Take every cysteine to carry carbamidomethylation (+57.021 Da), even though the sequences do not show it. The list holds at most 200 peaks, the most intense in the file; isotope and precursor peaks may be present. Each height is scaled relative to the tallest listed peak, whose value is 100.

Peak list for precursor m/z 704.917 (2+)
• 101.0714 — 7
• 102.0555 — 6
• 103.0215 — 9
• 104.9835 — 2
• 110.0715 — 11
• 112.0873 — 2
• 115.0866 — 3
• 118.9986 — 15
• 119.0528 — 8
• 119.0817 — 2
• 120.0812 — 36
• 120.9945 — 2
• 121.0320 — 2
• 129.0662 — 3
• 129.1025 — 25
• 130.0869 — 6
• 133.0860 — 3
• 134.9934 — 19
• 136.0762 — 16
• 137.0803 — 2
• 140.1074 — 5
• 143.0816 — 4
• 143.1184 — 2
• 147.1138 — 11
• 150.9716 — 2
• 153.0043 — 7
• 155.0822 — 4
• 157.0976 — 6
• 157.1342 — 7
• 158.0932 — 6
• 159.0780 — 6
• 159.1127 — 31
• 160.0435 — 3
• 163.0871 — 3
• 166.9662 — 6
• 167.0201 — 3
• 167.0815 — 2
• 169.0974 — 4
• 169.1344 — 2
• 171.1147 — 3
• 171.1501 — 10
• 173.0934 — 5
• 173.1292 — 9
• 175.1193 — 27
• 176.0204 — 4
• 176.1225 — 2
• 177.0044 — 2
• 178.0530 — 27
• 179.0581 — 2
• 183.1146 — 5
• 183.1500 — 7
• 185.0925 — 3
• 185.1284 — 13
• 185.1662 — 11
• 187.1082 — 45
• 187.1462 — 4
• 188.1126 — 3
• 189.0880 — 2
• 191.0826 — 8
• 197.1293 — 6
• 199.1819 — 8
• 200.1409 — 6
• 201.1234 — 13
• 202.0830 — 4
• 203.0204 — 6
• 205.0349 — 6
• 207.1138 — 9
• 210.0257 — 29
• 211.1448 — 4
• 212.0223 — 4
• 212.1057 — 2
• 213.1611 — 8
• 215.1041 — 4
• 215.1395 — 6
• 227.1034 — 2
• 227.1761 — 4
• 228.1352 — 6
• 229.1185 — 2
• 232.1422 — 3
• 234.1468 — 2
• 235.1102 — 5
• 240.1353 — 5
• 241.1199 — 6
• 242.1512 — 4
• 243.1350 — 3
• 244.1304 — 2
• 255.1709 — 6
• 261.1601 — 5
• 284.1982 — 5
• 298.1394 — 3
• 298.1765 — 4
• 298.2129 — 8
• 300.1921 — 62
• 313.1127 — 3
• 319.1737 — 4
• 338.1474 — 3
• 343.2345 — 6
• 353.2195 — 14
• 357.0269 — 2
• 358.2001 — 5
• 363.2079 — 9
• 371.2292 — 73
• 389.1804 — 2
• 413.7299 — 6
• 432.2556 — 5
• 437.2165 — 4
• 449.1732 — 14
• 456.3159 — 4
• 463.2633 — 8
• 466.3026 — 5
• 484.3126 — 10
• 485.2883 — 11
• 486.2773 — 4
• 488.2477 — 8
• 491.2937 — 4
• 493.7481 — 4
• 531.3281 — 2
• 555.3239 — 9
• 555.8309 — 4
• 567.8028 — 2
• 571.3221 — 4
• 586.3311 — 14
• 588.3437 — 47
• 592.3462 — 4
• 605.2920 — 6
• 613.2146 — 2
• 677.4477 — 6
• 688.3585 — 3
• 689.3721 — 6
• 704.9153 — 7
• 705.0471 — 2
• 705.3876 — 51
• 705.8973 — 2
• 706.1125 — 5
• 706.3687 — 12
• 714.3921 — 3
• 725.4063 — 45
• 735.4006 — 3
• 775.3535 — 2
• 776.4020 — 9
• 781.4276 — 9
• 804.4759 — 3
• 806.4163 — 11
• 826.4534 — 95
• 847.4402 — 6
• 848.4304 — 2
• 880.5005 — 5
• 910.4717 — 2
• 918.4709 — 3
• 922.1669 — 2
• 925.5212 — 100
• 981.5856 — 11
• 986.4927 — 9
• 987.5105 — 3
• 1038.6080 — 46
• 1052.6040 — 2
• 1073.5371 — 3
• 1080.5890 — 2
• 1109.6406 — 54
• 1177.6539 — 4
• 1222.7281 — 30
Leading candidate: SVIAIVTHGVLSGR
Match probability: 0.99
Formula: C62H109N19O18; Explained intensity: 56%; Backbone bonds with an ion: 12 of 13; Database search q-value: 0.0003; From protein: Ribose-phosphate pyrophosphokinase 3 (PRS3, P38689); Protein positions: 245-258; Protein's organism: Saccharomyces cerevisiae; Stretches of unproven order: S1-V2
Explained peaks:
- 175.12: y1
- 232.14: y2
- 319.17: y3
- 432.26: y4
- 531.33: y5
- 588.34: y6
- 725.41: y7
- 363.21: y7 2+
- 826.45: y8
- 413.73: y8 2+
- 925.52: y9
- 463.26: y9 2+
- 1038.61: y10
- 1109.64: y11
- 555.32: y11 2+
- 1222.73: y12
- 187.11: b2
- 300.19: b3
- 371.23: b4
- 484.31: b5
- 158.09: y1-NH3
- 571.32: y6-NH3
- 169.10: b2-H2O
- 353.22: b4-H2O
- 466.30: b5-H2O
- 159.11: a2
- 343.23: a4
- 456.32: a5
- 704.92: precursor 2+
- 129.10: internal GV-CO
- 157.10: internal GV
- 157.13: internal IA-CO
- 173.13: internal VT-CO
- 183.11: internal VT-H2O
- 185.13: internal IA
- 185.17: internal VI-CO
- 201.12: internal VT
- 213.16: internal VI
- 284.20: internal VIA
- 298.21: internal IAI
- 110.07: Imm-H
- 112.09: Imm-R-NH3
- 176.12: y1 13C
- 188.11: b2 13C
- 555.83: y11 2+ 13C

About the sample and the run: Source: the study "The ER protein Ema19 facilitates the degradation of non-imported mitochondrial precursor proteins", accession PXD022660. Organisms in this study: Chlamydomonas reinhardtii and Saccharomyces cerevisiae. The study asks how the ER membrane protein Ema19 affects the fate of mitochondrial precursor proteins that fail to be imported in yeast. Conditions of this sample: material: cell lysate; medium: full medium with 2% glucose; extract: GFP-Trap co-immunoprecipitation, on-bead tryptic digest. The digestion used trypsin. Measurements were performed with Q Exactive HF as the instrument. The software merged each recognised isotope cluster into one peak at charge 1.